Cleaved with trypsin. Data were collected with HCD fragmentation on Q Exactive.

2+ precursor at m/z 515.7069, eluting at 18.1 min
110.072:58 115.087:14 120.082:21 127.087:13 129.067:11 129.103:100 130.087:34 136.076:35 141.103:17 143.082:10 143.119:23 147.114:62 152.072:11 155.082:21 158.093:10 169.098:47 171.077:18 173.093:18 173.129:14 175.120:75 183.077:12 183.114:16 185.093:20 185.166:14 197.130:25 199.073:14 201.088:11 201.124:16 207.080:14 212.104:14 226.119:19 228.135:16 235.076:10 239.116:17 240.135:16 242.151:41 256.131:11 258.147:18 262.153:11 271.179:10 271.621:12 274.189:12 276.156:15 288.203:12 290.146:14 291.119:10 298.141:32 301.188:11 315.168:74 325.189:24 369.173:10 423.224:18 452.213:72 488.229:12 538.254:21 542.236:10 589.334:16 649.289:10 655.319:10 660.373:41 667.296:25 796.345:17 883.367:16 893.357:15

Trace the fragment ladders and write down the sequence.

The uncharged mass of the precursor at m/z 515.7069 (2+) is 1029.399 Da.

Start at 19.018 (water plus a proton) and follow the y series from the C-terminus:
y1 147.114: +128.096 = K
y2 276.156: +129.042 = E
y3 423.224: +147.068 = F
y4 538.254: +115.030 = D
y5 667.296: +129.042 = E
y6 796.345: +129.049 = E
y7 883.367: +87.022 = S
Spacing between the final y ion and MH+: 147.04 = M(+15.99)

This spectrum was matched to M(+15.99)SEEDFEK, which has a computed mass of 1029.396 Da.

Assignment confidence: 0.99
Interpreted peaks:
147.11 y1
276.16 y2
423.22 y3
538.25 y4
667.30 y5
796.35 y6
883.37 y7
235.08 b2
129.10 y1-18
130.09 y1-17
258.15 y2-18
649.29 y5-18
171.08 b2-64
207.08 a2
120.08 immonium F